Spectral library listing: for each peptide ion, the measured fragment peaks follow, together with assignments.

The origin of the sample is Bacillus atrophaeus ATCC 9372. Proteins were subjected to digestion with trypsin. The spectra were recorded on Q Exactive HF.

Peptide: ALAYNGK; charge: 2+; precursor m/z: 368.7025
54.572	4	?
55.551	4	?
56.050	27	?
61.011	8	?
70.066	6	?
72.081	10	?
74.060	11	?
82.828	4	?
84.045	5	?
84.081	27	immonium K-NH3
86.097	100	immonium L/I
87.056	5	immonium N
101.060	26	?
102.055	4	?
104.053	46	?
110.795	5	?
129.102	26	y1-H2O
130.086	10	y1-NH3
147.112	15	y1
157.133	77	a2
174.041	5	?
174.059	6	?
175.118	8	?
185.128	18	b2
201.068	7	?
204.135	12	y2
217.082	5	?
247.074	6	?
256.964	6	?
258.143	15	?
262.151	6	?
274.972	12	?
276.155	13	?
291.166	6	?
301.148	5	y3-NH3
312.152	6	?
318.175	15	y3
327.075	6	?
349.884	6	?
350.950	28	?
442.716	4	?
481.240	9	y4
490.286	11	?
552.280	26	y5
605.309	8	?
Posterior probability: 0.99

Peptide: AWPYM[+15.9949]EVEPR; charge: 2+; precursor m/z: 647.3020
99.056	30	?
110.072	16	?
120.081	28	?
129.102	49	?
130.086	25	?
132.080	23	?
136.076	16	immonium Y
147.113	33	?
157.096	7	?
158.092	6	y1-NH3
173.128	10	?
175.119	18	y1
185.092	7	?
187.086	68	?
200.140	6	?
201.122	7	?
203.101	13	?
226.118	7	?
230.129	51	a2
233.129	51	?
234.129	7	?
246.180	11	?
249.095	6	?
258.123	37	b2
261.123	30	?
272.172	80	y2
292.129	8	?
304.162	8	?
335.185	6	?
359.192	17	?
408.158	16	internal PYM[+15.9949]
434.258	8	?
470.213	8	y7^2
486.741	25	y8-CH4SO^2
500.282	15	y4
506.227	6	?
518.740	100	y8^2
537.198	6	internal PYM[+15.9949]E
547.621	7	?
570.287	10	?
571.287	12	?
607.785	16	?
616.288	10	?
629.326	34	y5
630.303	11	?
637.801	8	?
642.817	7	?
700.325	12	?
712.359	31	y6-CH4SO
756.867	15	?
765.314	12	internal PYM[+15.9949]EVE
776.355	49	y6
821.416	8	?
875.417	19	?
935.399	35	?
936.389	16	?
939.436	31	?
972.296	7	?
972.482	87	y8-CH4SO
974.461	9	?
1036.473	67	y8
1038.464	11	?
1048.486	14	?
1147.543	8	?
Posterior probability: 0.99

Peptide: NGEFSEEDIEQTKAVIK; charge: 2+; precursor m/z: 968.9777
147.112	25	y1
172.071	67	b2
218.987	26	?
254.507	32	?
260.197	52	y2
301.113	100	b3
303.425	24	?
430.302	41	y4
745.386	34	y13^2
770.444	28	?
787.498	28	y7
818.925	45	y14^2
916.543	64	y8
960.473	39	parent-NH3^2
1029.614	59	y9
1144.654	38	y10
1402.742	34	y12
1489.752	95	y13
Posterior probability: 0.99